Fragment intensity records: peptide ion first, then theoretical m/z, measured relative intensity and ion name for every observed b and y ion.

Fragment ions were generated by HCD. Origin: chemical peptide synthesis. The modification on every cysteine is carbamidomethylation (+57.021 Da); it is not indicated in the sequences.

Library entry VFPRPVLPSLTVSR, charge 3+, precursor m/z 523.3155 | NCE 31
175.119 <3>[y1] 231.637 <1>[y4²⁺] 247.144 <9>[b2] 262.151 <1>[y2] 348.713 <1>[b6²⁺] 361.219 <4>[y3]
380.222 <11>[y7²⁺] 462.267 <17>[y4] 575.351 <9>[y5] 597.351 <1>[b5] 604.364 <1>[b11²⁺] 612.875 <1>[y11²⁺]
661.401 <100>[y12²⁺] 662.383 <15>[y6] 696.419 <8>[b6] 697.414 <2>[b13²⁺] 734.935 <7>[y13²⁺] 759.436 <16>[y7]
809.503 <17>[b7] 872.520 <1>[y8] 993.588 <3>[b9] 1068.641 <6>[y10]

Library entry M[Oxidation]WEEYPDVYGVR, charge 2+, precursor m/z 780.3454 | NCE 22
175.119 <5>[y1] 274.187 <1>[y2] 331.209 <9>[y3] 334.122 <45>[b2] 403.214 <2>[y7²⁺] 463.165 <30>[b3]
484.745 <1>[y8²⁺] 494.272 <12>[y4] 592.207 <32>[b4] 593.341 <6>[y5] 613.788 <1>[y10²⁺] 706.828 <2>[y11²⁺]
708.367 <3>[y6] 755.271 <30>[b5] 805.420 <100>[y7] 852.323 <1>[b6] 967.350 <1>[b7] 968.484 <37>[y8]
1066.419 <4>[b8] 1097.526 <35>[y9] 1226.569 <36>[y10] 1229.482 <3>[b9] 1286.503 <1>[b10] 1385.572 <1>[b11]
1412.648 <2>[y11]

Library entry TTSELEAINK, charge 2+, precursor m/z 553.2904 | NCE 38
147.113 <20>[y1] 203.103 <46>[b2] 261.156 <100>[y2] 290.135 <1>[b3] 374.240 <35>[y3] 419.177 <2>[b4]
445.277 <49>[y4] 574.320 <37>[y5] 687.404 <35>[y6] 816.446 <12>[y7] 903.478 <38>[y8] 1004.526 <4>[y9]

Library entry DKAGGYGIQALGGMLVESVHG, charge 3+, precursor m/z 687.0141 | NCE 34
200.103 <9>[y4²⁺] 213.098 <100>[y2] 244.129 <10>[b2] 312.167 <14>[y3] 314.158 <2>[y6²⁺] 315.166 <6>[b3]
325.151 <3>[b7²⁺] 370.701 <3>[y7²⁺] 372.188 <4>[b4] 381.693 <8>[b8²⁺] 399.199 <33>[y4] 429.209 <4>[b5]
436.221 <2>[y8²⁺] 445.722 <26>[b9²⁺] 464.731 <2>[y9²⁺] 481.241 <22>[b10²⁺] 528.241 <54>[y5] 537.783 <2>[b11²⁺]
549.784 <2>[y11²⁺] 566.293 <4>[b12²⁺] 585.303 <3>[y12²⁺] 592.273 <8>[b6] 594.804 <7>[b13²⁺] 627.310 <68>[y6]
649.294 <36>[b7] 660.324 <2>[b14²⁺] 734.385 <7>[y15²⁺] 740.394 <37>[y7] 762.378 <32>[b8] 871.434 <8>[y8]
874.438 <3>[b18²⁺] 890.437 <19>[b9] 928.456 <18>[y9] 961.474 <35>[b10] 985.477 <57>[y10] 1074.558 <4>[b11]
1098.561 <10>[y11] 1131.579 <3>[b12] 1169.598 <6>[y12] 1188.601 <8>[b13] 1319.641 <3>[b14]

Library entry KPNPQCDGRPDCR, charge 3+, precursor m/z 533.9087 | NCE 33
175.119 <2>[y1] 226.155 <9>[b2] 274.118 <2>[y4²⁺] 335.150 <70>[y2] 340.198 <5>[b3] 352.169 <1>[y5²⁺]
380.680 <69>[y6²⁺] 438.193 <1>[y7²⁺] 450.177 <1>[y3] 518.208 <4>[y8²⁺] 527.248 <3>[b9²⁺] 547.229 <9>[y4]
565.309 <1>[b5] 582.238 <3>[y9²⁺] 630.764 <67>[y10²⁺] 633.288 <33>[b11²⁺] 687.786 <34>[y11²⁺] 725.340 <1>[b6]
736.312 <100>[y12²⁺] 760.352 <5>[y6] 840.367 <15>[b7] 875.379 <1>[y7] 897.388 <1>[b8] 1035.409 <1>[y8]

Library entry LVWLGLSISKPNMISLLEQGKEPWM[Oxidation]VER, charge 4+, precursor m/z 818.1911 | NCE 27
175.119 <12>[y1] 213.160 <43>[b2] 399.239 <45>[b3] 417.202 <5>[y6²⁺] 512.323 <12>[b4] 544.280 <4>[y13³⁺]
569.345 <8>[b5] 574.282 <4>[y9²⁺] 638.311 <4>[y10²⁺] 702.832 <7>[y11²⁺] 725.031 <8>[y18³⁺] 759.375 <11>[y12²⁺]
767.729 <10>[y19³⁺] 796.740 <14>[y20³⁺] 833.397 <11>[y6] 834.435 <13>[y21³⁺] 859.433 <18>[y14²⁺] 863.445 <38>[y22³⁺]
901.140 <15>[y23³⁺] 915.975 <6>[y15²⁺] 920.147 <100>[y24³⁺] 957.842 <34>[y25³⁺] 1019.868 <37>[y26³⁺] 1038.516 <10>[y17²⁺]
1087.043 <18>[y18²⁺]

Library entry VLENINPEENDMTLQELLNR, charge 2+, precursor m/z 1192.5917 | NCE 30
175.119 <13>[y1] 213.160 <34>[b2] 289.162 <25>[y2] 342.202 <13>[b3] 402.246 <23>[y3] 456.245 <47>[b4]
515.330 <29>[y4] 569.329 <37>[b5] 644.373 <24>[y5] 683.372 <20>[b6] 772.431 <32>[y6] 780.425 <1>[b7]
851.409 <27>[y14²⁺] 885.515 <27>[y7] 908.431 <4>[y15²⁺] 909.468 <1>[b8] 986.563 <29>[y8] 1117.603 <32>[y9]
1232.630 <16>[y10] 1346.673 <33>[y11] 1475.716 <22>[y12] 1604.758 <8>[y13] 1701.811 <100>[y14] 1815.854 <32>[y15]
1928.938 <3>[y16]

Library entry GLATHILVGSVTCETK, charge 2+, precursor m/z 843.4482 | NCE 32
147.113 <26>[y1] 171.113 <13>[b2] 242.150 <14>[b3] 248.160 <24>[y2] 343.198 <7>[b4] 480.257 <48>[b5]
537.234 <23>[y4] 575.335 <19>[b12²⁺] 593.341 <63>[b6] 638.281 <32>[y5] 672.353 <22>[y12²⁺] 706.425 <27>[b7]
737.350 <8>[y6] 805.493 <32>[b8] 824.382 <15>[y7] 862.515 <7>[b9] 881.403 <78>[y8] 980.472 <57>[y9]
1093.556 <100>[y10] 1206.640 <43>[y11] 1343.699 <12>[y12]